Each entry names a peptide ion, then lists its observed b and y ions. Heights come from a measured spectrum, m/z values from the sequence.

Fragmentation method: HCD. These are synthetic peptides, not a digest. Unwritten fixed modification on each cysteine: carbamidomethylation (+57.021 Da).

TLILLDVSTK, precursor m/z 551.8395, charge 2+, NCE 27
147.113 1 y_1+
215.139 73 b_2+
248.160 2 y_2+
328.223 25 b_3+
335.193 7 y_3+
434.261 8 y_4+
441.307 5 b_4+
444.774 8 y_8++
549.288 15 y_5+
662.372 47 y_6+
775.456 80 y_7+
888.540 100 y_8+
1001.624 2 y_9+

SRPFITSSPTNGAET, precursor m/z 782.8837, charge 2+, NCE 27
120.066 8 y_1+
244.140 41 b_2+
249.108 23 y_2+
320.145 3 y_3+
341.193 1 b_3+
377.167 5 y_4+
488.262 12 b_4+
491.210 8 y_5+
537.783 4 b_10++
594.804 6 b_11++
601.346 71 b_5+
623.315 100 b_12++
658.833 34 b_13++
689.310 48 y_7+
702.393 32 b_6+
723.355 25 b_14++
776.342 10 y_8+
789.425 29 b_7+
863.374 2 y_9+
876.457 99 b_8+
964.422 7 y_10+
1074.558 32 b_10+
1188.601 34 b_11+
1245.622 20 b_12+
1316.659 57 b_13+
1321.627 9 y_13+
1445.702 2 b_14+

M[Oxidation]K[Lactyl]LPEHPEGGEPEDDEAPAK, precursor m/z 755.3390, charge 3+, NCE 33
147.113 32 y_1+
218.150 14 y_2+
258.145 9 y_5++
315.203 100 y_3+
348.159 91 b_2+
373.172 4 y_7++
386.240 34 y_4+
412.702 4 b_6++
461.243 65 b_3+
486.219 33 y_9++
515.282 19 y_5+
582.771 4 b_10++
630.309 16 y_6+
647.293 5 b_11++
687.338 4 b_5+
720.810 25 y_14++
745.336 15 y_7+
789.339 21 y_15++
824.397 14 b_6+
853.861 5 y_16++
874.379 9 y_8+
902.387 81 y_17++
958.929 37 y_18++
971.432 75 y_9+
1050.492 11 b_8+
1058.987 6 y_19++
1157.496 7 y_11+
1214.517 27 y_12+
1293.578 16 b_11+
1343.560 10 y_13+
1440.613 65 y_14+

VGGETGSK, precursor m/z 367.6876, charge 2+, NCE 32
147.113 15 y_1+
157.097 13 b_2+
214.119 1 b_3+
234.145 13 y_2+
291.166 17 y_3+
392.214 29 y_4+
521.257 3 y_5+
578.278 19 y_6+
635.299 100 y_7+